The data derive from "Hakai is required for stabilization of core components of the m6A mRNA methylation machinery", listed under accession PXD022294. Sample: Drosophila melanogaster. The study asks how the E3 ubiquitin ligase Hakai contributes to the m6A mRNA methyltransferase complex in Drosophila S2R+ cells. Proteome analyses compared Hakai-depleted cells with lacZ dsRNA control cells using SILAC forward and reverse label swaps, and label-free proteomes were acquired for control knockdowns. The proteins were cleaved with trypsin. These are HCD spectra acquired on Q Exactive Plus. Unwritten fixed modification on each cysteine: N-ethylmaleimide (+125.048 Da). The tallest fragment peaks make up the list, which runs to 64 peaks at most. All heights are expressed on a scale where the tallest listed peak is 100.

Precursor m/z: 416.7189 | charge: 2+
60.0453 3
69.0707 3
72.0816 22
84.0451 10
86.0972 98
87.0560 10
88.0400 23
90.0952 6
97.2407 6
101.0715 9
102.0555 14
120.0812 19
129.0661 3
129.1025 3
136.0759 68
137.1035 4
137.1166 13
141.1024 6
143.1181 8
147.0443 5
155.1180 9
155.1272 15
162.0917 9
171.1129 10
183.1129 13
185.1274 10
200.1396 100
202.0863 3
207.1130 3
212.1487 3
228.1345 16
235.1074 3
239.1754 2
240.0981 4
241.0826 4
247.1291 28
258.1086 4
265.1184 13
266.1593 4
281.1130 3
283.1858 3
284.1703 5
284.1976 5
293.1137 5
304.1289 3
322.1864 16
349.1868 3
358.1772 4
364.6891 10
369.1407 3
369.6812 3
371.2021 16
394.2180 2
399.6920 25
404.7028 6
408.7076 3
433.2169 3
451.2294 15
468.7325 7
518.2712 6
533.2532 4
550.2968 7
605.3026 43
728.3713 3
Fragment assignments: y(1) +K(+8) at 155.1272; y(2) +E at 284.1703; y(3) +S at 371.2021; y(4) +F at 518.2712; y(5) +S at 605.3026; b(2) +NI at 228.1345; y(1)-H2O at 137.1166; y(2)-H2O at 266.1593; a(1) at 87.0560; a(2) at 200.1396; internal SF-CO at 207.1130; internal SF at 235.1074; imm S at 60.0453; imm E-H2O at 84.0451; imm L/I at 86.0972; imm E at 102.0555; imm F at 120.0812
Putative peptide: NISFSEK(+8) (confidence 0.99)
Modified residues: a heavy SILAC label on K7 | Molecular formula: C30[13C]6H57N7[15N]2O13 | Precursor mass error: +1.8 ppm | Backbone bonds with an ion: 5 of 6 | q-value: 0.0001 | Order not fixed by the main ion series: N1-I2